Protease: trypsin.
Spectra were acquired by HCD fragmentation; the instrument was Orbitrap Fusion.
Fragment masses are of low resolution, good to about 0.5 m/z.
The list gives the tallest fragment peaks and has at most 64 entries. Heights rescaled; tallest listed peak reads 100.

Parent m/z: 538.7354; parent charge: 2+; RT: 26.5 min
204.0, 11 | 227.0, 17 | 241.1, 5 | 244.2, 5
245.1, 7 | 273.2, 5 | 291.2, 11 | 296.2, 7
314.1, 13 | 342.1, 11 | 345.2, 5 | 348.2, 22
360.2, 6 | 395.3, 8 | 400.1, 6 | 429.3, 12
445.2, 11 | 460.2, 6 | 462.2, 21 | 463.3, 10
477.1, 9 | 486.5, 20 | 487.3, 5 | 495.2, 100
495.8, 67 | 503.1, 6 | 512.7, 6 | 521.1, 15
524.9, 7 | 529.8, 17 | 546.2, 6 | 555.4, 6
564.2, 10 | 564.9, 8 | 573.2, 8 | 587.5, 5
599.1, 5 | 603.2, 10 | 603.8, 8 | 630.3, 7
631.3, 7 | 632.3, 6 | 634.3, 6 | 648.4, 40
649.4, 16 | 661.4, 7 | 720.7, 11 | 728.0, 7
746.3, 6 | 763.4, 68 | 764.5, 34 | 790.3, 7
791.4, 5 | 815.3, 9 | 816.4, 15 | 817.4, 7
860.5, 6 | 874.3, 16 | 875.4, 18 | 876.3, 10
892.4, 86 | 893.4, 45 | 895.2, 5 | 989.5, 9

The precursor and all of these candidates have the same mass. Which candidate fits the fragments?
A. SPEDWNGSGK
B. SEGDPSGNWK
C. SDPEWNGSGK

A.

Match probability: 0.99
Labelled peaks: y9++ (495.2) | y8+ (892.4) | y7+ (763.4) | y8+ isotope (893.4) | y6+ (648.4) | y7+ isotope (764.5) | y4+ (348.2) | y5+ (462.2) | y8-NH3+ (875.4) | prec-H2O++ (529.8) | y6+ isotope (649.4) | b3+ (314.1) | b4+ (429.3) | y2+ (204.0) | y5-NH3+ (445.2) | y3+ (291.2) | y8-NH3+ isotope (876.3) | y9+ (989.5) | y6-H2O+ (630.3) | b3-H2O+ (296.2) | y7-NH3+ (746.3) | y3-H2O+ (273.2)